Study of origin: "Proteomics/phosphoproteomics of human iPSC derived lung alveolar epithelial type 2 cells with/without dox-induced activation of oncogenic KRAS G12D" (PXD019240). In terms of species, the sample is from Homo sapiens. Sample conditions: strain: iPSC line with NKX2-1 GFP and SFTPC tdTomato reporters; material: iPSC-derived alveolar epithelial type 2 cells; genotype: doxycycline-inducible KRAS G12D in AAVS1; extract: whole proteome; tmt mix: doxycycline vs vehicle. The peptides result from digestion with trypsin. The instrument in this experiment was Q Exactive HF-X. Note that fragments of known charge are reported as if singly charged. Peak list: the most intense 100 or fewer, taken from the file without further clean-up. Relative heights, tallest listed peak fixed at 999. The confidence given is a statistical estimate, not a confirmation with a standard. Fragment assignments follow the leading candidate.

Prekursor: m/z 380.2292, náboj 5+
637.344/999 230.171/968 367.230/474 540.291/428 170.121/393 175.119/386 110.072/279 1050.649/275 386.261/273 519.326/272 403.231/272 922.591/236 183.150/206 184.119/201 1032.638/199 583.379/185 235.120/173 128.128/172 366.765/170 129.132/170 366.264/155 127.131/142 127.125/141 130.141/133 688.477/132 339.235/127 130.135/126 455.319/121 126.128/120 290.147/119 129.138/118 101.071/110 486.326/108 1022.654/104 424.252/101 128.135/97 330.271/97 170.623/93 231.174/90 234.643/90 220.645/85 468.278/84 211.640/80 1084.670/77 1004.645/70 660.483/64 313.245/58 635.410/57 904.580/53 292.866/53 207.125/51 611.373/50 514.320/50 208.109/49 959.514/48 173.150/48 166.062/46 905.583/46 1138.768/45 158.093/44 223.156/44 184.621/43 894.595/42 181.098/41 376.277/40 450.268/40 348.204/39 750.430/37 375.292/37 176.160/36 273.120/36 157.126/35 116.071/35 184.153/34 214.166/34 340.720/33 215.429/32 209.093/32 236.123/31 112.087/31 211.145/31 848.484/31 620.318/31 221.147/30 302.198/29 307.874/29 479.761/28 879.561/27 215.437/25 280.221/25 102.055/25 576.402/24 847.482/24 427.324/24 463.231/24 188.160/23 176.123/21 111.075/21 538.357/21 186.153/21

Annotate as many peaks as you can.
y1 175.119, y2 290.147, y3 403.231, y4 540.291, y5 637.344, y6 750.430, y7 847.482, b1 367.230, b1^2+ 184.119, b2 468.278, b2^2+ 234.643, b4 922.591, b5 1050.649, y1-NH3 158.093, y2-NH3 273.120, y5-NH3 620.318, y8-NH3^2+ 479.761, b2-H2O 450.268, b4-H2O 904.580, b5-H2O 1032.638, a1 339.235, a4 894.595, a5 1022.654, int PL-CO 183.150, int PH-CO 207.125, int PL 211.145, int PH 235.120, int LPH 348.204, int PK(tmt)-CO 427.324, int PK(tmt) 455.319, int PHID 463.231, int K(tmt)Q 486.326, int PK(tmt)Q 583.379, imm(Q) 101.071, imm(H) 110.072, imm(R-NH3) 112.087, whole tag 230.171, reporter ion 126.128, reporter ion 127.125, reporter ion 127.131, reporter ion 128.128, reporter ion 128.135, reporter ion 129.132, reporter ion 129.138, reporter ion 130.135, reporter ion 130.141, imm(H) iso1 111.075, y1 iso1 176.123, int PL-CO iso1 184.153, b1^2+ iso1 184.621, whole tag iso1 231.174, int PH iso1 236.123, b4-H2O iso1 905.583

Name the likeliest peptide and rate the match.
#1 (tmt)-HTPK(tmt)QPLPHIDR [secure]